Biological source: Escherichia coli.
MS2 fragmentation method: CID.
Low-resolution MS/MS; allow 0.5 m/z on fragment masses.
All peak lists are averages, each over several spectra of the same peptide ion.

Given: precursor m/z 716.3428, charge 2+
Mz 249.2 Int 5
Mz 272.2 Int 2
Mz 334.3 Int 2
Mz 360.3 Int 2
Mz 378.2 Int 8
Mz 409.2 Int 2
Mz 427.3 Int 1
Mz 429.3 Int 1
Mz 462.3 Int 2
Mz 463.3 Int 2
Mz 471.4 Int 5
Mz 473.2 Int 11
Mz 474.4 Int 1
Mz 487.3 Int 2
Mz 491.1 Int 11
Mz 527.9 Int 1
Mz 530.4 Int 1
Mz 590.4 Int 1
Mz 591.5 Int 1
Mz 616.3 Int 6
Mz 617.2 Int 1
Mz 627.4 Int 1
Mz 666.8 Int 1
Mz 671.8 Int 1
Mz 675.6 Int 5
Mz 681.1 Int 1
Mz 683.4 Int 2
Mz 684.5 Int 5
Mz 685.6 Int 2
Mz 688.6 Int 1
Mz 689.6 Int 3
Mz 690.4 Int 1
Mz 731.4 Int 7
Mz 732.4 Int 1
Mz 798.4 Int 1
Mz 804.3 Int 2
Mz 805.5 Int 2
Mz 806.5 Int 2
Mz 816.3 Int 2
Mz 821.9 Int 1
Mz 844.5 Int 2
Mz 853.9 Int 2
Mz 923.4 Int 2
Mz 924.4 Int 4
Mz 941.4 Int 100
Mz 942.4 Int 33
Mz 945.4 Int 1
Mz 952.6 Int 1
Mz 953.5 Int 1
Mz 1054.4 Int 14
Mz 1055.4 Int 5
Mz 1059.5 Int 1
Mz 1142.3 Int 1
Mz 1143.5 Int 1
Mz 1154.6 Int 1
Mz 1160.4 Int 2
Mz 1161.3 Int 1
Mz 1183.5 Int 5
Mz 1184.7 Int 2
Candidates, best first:
* M[+15.9949]TELPIDENTPR 99%
Calculated mass: 1430.6711 Da
Explained intensity: 79%
Protein's organism: Escherichia coli
Fragment ions: 616.3 is y5; 731.4 is y6; 844.5 is y7; 941.4 is y8; 471.4 is y8^2; 1054.4 is y9; 1183.5 is y10; 249.2 is b2; 378.2 is b3; 491.1 is b4; 816.3 is b7; 1160.4 is b10; 923.4 is y8-H2O; 924.4 is y8-NH3; 462.3 is y8-H2O^2; 473.2 is b4-H2O; 474.4 is b4-H2O 13C; 617.2 is y5 13C; 732.4 is y6 13C; 942.4 is y8 13C; 1055.4 is y9 13C; 1161.3 is b10 13C; 1184.7 is y10 13C